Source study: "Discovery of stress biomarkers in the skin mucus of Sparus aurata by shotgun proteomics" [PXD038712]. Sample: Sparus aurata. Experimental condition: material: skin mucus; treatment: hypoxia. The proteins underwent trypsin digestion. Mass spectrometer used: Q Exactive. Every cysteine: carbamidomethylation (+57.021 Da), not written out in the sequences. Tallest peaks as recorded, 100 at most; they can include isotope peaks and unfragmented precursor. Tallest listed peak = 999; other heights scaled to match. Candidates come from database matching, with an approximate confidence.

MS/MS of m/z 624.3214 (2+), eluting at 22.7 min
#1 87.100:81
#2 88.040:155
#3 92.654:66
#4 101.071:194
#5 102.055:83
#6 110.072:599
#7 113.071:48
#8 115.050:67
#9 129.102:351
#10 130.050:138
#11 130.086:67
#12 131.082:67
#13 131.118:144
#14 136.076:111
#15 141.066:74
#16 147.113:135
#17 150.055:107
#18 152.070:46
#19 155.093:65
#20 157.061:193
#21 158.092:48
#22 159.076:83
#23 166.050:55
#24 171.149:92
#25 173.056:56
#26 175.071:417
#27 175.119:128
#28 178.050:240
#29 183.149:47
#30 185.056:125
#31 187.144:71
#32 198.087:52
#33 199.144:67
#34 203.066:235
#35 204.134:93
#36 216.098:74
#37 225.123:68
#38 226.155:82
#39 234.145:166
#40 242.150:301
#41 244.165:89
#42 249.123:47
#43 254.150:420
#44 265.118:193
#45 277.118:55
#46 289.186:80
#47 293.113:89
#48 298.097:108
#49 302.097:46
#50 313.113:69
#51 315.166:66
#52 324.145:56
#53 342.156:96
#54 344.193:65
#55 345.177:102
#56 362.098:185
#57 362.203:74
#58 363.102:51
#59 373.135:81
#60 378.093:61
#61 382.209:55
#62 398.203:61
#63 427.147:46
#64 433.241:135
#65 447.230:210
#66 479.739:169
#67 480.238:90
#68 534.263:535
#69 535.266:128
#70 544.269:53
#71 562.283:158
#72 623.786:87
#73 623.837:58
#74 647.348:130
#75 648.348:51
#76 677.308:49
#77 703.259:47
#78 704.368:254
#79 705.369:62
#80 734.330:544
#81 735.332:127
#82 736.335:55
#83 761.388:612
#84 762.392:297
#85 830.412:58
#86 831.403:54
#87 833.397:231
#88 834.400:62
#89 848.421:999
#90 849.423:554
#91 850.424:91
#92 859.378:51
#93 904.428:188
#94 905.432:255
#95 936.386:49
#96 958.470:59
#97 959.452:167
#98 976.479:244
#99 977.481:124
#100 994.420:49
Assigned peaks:
101.071	immonium Q
131.082	a2
141.066	b2-H2O
158.092	y1-NH3
159.076	b2
175.119	y1
244.165	a3
254.150	b3-H2O
315.166	int SGGL
345.177	int LSGS
382.209	b4-H2O
447.230	y4
479.739	y10-H2O^2
480.238	y10-H2O^2 13C
534.263	y5
535.266	y5 13C
544.269	b6
647.348	y6
648.348	y6 13C
704.368	y7
705.369	y7 13C
761.388	y8
762.392	y8 13C
830.412	y9-H2O
848.421	y9
849.423	y9 13C
850.424	y9 13C2
958.470	y10-H2O
959.452	y10-NH3
976.479	y10
977.481	y10 13C
Candidate sequences: {"GTLQSGGLSGSQR": 0.99}
Modified residues: none | Monoisotopic mass: 1246.6266 Da | Error: +1.3 ppm | Explained intensity: 43% | Bond coverage: 9 of 12 | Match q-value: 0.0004 | Protein: Desmoglein-2-like (LOC115592030, A0A671UXE2) | Species: Sparus aurata | Cleavage: one end was not made by the enzyme